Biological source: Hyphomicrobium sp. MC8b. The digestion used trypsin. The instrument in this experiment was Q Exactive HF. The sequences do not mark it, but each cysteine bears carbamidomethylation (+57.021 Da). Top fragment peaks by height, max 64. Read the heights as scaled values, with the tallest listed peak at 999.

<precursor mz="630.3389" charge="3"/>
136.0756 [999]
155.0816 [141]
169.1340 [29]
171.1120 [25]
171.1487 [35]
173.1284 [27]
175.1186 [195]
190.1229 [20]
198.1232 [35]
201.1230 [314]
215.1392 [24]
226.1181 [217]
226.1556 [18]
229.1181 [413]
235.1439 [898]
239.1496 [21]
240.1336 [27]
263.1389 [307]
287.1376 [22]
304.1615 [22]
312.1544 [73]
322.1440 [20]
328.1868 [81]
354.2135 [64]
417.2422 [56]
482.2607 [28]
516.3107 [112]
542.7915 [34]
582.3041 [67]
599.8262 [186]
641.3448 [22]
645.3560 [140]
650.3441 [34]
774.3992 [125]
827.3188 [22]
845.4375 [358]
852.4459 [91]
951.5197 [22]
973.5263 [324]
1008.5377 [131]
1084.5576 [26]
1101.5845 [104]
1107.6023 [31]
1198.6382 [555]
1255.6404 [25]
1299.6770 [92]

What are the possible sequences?
YVVEVTPQKAEEVLER 99%

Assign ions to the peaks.
| m/z | ion |
|---|---|
| 175.1186 | y1 |
| 304.1615 | y2 |
| 417.2422 | y3 |
| 516.3107 | y4 |
| 645.3560 | y5 |
| 774.3992 | y6 |
| 845.4375 | y7 |
| 973.5263 | y8 |
| 1101.5845 | y9 |
| 1198.6382 | y10 |
| 599.8262 | y10^2 |
| 1299.6770 | y11 |
| 650.3441 | y11^2 |
| 263.1389 | b2 |
| 287.1376 | y2-NH3 |
| 1084.5576 | y9-NH3 |
| 542.7915 | y9-NH3^2 |
| 641.3448 | y11-H2O^2 |
| 235.1439 | a2 |
| 173.1284 | int(VT-CO) |
| 198.1232 | int(PQ-CO) |
| 201.1230 | int(VT) |
| 226.1181 | int(PQ) |
| 229.1181 | int(VE) |
| 328.1868 | int(VVE) |
| 354.2135 | int(PQK) |
| 136.0756 | immonium Y |

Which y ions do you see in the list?
y1, y2, y3, y4, y5, y6, y7, y8, y9, y10 and y11.

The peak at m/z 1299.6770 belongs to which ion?
At m/z 1299.6770: y11, corresponding to the last 11 residues (TPQKAEEVLER), charge 1+.

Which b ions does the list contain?
b2.

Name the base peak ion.
m/z 136.0756 is immonium Y: the immonium ion of tyrosine.